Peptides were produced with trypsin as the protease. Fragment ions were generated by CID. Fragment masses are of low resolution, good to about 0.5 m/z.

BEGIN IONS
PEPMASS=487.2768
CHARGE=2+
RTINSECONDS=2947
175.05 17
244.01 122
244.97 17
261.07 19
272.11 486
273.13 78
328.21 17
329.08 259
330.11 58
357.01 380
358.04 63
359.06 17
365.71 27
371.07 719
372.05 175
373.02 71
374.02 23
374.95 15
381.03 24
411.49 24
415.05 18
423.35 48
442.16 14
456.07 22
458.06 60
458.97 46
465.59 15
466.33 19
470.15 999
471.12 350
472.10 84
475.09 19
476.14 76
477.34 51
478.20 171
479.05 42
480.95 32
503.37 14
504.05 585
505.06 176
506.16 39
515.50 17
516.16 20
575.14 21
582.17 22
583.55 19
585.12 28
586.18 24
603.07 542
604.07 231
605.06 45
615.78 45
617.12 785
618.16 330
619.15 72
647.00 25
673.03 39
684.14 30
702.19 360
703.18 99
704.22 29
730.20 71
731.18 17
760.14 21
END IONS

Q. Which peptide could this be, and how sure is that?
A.
- AGDLFVVPR: very high

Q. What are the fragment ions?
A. b3 at 244.01; y2 at 272.11; a4 at 329.08; b4 at 357.01; b4 isotope at 358.04; y3 at 371.07; y3 isotope at 372.05; y4 at 470.15; y4 isotope at 471.12; p-H2O^2+ at 478.20; b5 at 504.05; b5 isotope at 505.06; b6-H2O at 585.12; b6 at 603.07; b6 isotope at 604.07; y5 at 617.12; y5 isotope at 618.16; b7-H2O at 684.14; b7 at 702.19; b7 isotope at 703.18; y6 at 730.20; y6 isotope at 731.18